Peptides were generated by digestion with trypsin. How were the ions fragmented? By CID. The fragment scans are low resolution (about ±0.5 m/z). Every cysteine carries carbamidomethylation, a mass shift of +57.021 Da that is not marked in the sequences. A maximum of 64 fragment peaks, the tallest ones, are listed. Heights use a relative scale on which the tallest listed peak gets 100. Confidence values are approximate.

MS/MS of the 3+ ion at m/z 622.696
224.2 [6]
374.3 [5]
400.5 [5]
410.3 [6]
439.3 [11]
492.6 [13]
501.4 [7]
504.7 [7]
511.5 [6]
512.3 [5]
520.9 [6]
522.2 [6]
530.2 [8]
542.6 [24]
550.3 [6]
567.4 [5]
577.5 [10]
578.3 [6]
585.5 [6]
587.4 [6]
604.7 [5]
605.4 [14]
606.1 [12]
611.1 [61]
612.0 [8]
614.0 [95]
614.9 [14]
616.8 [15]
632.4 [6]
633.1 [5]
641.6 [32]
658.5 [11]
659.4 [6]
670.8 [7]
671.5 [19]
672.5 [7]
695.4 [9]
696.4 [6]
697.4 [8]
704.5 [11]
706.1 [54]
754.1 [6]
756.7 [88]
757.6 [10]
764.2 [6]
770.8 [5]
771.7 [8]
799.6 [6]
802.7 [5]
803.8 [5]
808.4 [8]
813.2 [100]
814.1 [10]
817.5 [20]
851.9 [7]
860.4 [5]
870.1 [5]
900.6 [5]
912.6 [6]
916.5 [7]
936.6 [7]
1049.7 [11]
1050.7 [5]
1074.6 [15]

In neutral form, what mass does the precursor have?
Computed: 1865.066 Da. Method: (m/z − 1.00728) × 3.

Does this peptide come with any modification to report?
The answer is no.

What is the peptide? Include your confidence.
#1 QLLTEQLQIKPVQAEK (firm, 99%)

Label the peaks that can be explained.
671.5 (y6), 799.6 (y7), 912.6 (y8), 520.9 (y9^2+), 577.5 (y10^2+), 641.6 (y11^2+), 706.1 (y12^2+), 756.7 (y13^2+), 813.2 (y14^2+), 542.6 (y14^3+), 224.2 (b2-H2O), 439.3 (b4-NH3), 695.4 (b6-H2O), 808.4 (b7-H2O), 936.6 (b8-H2O), 1049.7 (b9-H2O), 616.8 (parent-H2O^3+), 672.5 (y6 M+1), 1050.7 (b9-H2O M+1)

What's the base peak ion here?
At m/z 813.2: y14^2+, corresponding to the last 14 residues (LTEQLQIKPVQAEK), charge 2+.

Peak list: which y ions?
y6, y7, y8, y9, y10, y11, y12, y13 and y14.

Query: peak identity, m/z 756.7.
The ion observed at m/z 756.7 is y13^2+. It represents the last 13 residues (TEQLQIKPVQAEK), charge 2+.